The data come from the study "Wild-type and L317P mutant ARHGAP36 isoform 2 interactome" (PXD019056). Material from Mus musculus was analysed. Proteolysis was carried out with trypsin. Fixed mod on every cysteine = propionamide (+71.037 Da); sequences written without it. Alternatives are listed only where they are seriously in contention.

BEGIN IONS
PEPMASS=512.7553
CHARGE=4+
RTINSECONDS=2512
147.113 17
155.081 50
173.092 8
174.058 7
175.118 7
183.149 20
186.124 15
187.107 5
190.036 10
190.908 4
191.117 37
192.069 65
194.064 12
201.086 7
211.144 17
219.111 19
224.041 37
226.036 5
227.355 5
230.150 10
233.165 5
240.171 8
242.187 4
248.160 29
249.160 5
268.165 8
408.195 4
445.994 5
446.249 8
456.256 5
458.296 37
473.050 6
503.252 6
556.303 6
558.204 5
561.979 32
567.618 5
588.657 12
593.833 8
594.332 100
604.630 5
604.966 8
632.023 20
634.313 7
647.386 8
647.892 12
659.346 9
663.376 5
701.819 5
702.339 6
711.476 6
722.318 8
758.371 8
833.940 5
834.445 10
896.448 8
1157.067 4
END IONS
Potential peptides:
1. FAEGKLFEETGHEDPITK, confident, 99%
PTMs: none | Precursor mass error: +1.1 ppm | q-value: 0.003 | Protein match: Prolyl endopeptidase-like (Prepl, Q8C167) | Position in protein: 420-437 | Protein's organism: Mus musculus | Order taken from the database: G4-K5, F7-T10, G11-D14, P15-I16
Annotation:
  458.296 y4+
  191.117 a2+
  248.160 y2+
  219.111 b2+
  147.113 y1+
  230.150 y2-H2O+
  896.448 y8+
  758.371 y13++
  634.313 y17+++
  556.303 y5-NH3+
  701.819 y12++
  567.618 y15+++